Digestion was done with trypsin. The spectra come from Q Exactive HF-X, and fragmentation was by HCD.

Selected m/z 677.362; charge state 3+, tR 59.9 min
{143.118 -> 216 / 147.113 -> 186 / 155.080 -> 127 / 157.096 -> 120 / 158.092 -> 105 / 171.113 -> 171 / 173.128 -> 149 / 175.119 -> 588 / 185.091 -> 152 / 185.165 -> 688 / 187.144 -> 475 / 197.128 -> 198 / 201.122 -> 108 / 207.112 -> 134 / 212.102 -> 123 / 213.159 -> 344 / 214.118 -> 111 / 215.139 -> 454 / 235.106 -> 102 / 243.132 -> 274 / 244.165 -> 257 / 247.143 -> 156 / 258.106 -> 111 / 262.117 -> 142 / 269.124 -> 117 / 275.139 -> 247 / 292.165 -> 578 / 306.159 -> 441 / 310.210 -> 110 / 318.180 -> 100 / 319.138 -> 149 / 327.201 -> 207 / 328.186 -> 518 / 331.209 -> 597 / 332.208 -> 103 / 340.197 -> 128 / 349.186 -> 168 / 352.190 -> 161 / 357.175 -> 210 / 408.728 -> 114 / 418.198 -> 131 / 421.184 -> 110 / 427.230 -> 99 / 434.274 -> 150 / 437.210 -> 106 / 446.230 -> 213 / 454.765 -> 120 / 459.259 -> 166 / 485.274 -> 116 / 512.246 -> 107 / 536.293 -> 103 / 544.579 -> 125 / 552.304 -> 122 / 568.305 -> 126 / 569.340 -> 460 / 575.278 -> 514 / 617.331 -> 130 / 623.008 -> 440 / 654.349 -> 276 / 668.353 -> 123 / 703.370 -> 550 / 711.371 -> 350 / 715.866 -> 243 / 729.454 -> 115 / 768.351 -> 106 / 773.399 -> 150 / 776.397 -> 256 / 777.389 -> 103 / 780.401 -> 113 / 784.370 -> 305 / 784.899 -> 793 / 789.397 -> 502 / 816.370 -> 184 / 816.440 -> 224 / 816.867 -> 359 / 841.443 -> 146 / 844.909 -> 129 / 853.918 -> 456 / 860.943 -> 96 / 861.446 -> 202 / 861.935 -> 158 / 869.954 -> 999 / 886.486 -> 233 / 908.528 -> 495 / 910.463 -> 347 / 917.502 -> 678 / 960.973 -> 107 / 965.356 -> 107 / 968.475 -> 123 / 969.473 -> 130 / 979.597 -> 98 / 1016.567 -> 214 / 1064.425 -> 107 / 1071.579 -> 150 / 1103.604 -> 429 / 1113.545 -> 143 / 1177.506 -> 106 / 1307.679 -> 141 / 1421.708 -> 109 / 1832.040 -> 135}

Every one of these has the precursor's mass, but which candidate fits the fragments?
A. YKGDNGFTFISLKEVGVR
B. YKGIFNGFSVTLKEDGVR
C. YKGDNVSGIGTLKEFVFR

B, that is, YKGIFNGFSVTLKEDGVR. Matching b and y ions: 6 for A, 21 for B and 5 for C.

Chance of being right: 0.99
Fragment assignments:
| m/z | ion |
|---|---|
| 175.119 | y1 +R |
| 331.209 | y3 +GV |
| 446.230 | y4 +D |
| 575.278 | y5 +E |
| 703.370 | y6 +K |
| 352.190 | y6++ |
| 408.728 | y7++ +L |
| 917.502 | y8 +T |
| 459.259 | y8++ |
| 1016.567 | y9 +V |
| 1103.604 | y10 +S |
| 552.304 | y10++ |
| 1307.679 | y12 +GF |
| 654.349 | y12++ |
| 711.371 | y13++ +N |
| 784.899 | y14++ +F |
| 841.443 | y15++ +I |
| 869.954 | y16++ +G |
| 623.008 | y17+++ +K |
| 292.165 | b2 +YK |
| 349.186 | b3 +G |
| 780.401 | b7 |
| 158.092 | y1-NH3 |
| 617.331 | y11-NH3++ |
| 776.397 | y14-NH3++ |
| 860.943 | y16-H2O++ |
| 861.446 | y16-NH3++ |
| 275.139 | b2-NH3 |
| 318.180 | internal GIF |
| 319.138 | internal FNG |
Further peaks fit a co-eluting peptide: VLDAPGGGSVLVM(+15.99)EHMDMR/3 at m/z 677.32, with b2 213.159, y2 306.159, b3 328.186, y3 421.184, y7 965.356, y8 1064.425, y9 1177.506